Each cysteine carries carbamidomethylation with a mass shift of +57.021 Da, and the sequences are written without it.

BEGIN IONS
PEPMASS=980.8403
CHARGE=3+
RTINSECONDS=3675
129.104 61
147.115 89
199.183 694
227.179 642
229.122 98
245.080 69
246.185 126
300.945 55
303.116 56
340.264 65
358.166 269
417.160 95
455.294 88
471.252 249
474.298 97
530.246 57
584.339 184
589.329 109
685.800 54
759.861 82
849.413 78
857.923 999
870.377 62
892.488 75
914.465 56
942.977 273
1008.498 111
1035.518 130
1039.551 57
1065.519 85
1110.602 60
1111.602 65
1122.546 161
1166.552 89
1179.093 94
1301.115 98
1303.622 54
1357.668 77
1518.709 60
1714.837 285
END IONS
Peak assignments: y1-H2O (129.104), y1 (147.115), a2 (199.183), b2 (227.179), internal ID (229.122), internal DE (245.080), y2 (246.185), internal NMG (303.116), b3 (340.264), internal IDE (358.166), internal NNMG (417.160), b4 (455.294), internal IIDE (471.252), y4 (474.298), b5 (584.339), y5 (589.329), y13²⁺ (759.861), y15-NH3²⁺ (849.413), y15²⁺ (857.923), y16²⁺ (914.465), y17²⁺ (942.977), y18²⁺ (1008.498), y9 (1035.518), y19²⁺ (1065.519), y20²⁺ (1122.546), y10 (1166.552), y21²⁺ (1179.093), y23²⁺ (1301.115), y11 (1303.622), y24²⁺ (1357.668), y13 (1518.709), y15 (1714.837)
Peptide: LIIDELNNMGIPVTNHMSMLDDEVVK
ID confidence: 99%
Not ruled out: none found
Chemical formula: C126H210N32O42S3; Precursor error: +18.6 ppm; Bonds covered: 18 of 25; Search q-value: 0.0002; Protein: Translation initiation factor IF-2 (infB, A0A1D2K5S3); Species: Brochothrix thermosphacta; Residues the ladder does not order: P12-V13, T14-N15, S18-D21, E23-V24

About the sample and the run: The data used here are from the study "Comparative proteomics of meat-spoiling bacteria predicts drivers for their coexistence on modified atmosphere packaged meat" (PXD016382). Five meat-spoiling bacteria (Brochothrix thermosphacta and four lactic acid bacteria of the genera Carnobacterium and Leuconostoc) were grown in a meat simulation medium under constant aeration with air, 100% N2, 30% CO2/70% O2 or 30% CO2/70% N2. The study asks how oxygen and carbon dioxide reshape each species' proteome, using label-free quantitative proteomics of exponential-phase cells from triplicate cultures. Sample details: material: bacterial cells; medium: meat simulation medium; time: exponential growth phase. The digest was prepared with trypsin. Instrument and fragmentation method: Q Exactive HF-X, HCD.